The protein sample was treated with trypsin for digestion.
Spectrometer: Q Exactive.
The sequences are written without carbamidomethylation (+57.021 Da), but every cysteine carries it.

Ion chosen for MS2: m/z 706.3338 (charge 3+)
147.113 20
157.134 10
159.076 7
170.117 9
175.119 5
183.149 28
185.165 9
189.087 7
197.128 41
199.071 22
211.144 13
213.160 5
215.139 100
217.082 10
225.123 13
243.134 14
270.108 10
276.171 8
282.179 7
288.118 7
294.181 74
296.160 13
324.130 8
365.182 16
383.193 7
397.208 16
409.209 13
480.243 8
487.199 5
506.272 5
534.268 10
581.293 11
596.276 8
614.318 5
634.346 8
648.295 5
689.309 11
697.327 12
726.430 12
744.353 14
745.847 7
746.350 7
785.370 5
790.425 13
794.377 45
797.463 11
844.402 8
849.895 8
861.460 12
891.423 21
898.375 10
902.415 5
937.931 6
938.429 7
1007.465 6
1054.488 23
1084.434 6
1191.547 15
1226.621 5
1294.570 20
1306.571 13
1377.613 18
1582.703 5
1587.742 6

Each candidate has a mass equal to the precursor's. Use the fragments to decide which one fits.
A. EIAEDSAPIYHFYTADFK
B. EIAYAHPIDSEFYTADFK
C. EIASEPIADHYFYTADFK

Option C, EIASEPIADHYFYTADFK.

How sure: high, 99%
Matched peaks: y_1 (147.11), y_2 (294.18), y_3 (409.21), y_4 (480.24), y_5 (581.29), y_6 (744.35), y_7 (891.42), y_8 (1054.49), y_9 (1191.55), y_9(2+) (596.28), y_10 (1306.57), y_11 (1377.61), y_11(2+) (689.31), y_12(2+) (745.85), y_13 (1587.74), y_13(2+) (794.38), y_15(2+) (902.42), y_16(2+) (937.93), b_2 (243.13), y_2-H2O (276.17), y_13-H2O(2+) (785.37), y_14-H2O(2+) (849.90), b_2-H2O (225.12), b_3-H2O (296.16), b_4-H2O (383.19), a_2 (215.14), internal AS (159.08), internal PI-CO (183.15), internal SE-CO (189.09), internal SE-H2O (199.07), internal PI (211.14), internal SE (217.08), internal ASE-H2O (270.11), internal PIA (282.18), internal ASE (288.12), internal ADH (324.13), internal PIAD (397.21), internal PIADH (534.27), internal PIADHY (697.33), y_12(2+) M+1 (746.35), y_16(2+) M+1 (938.43)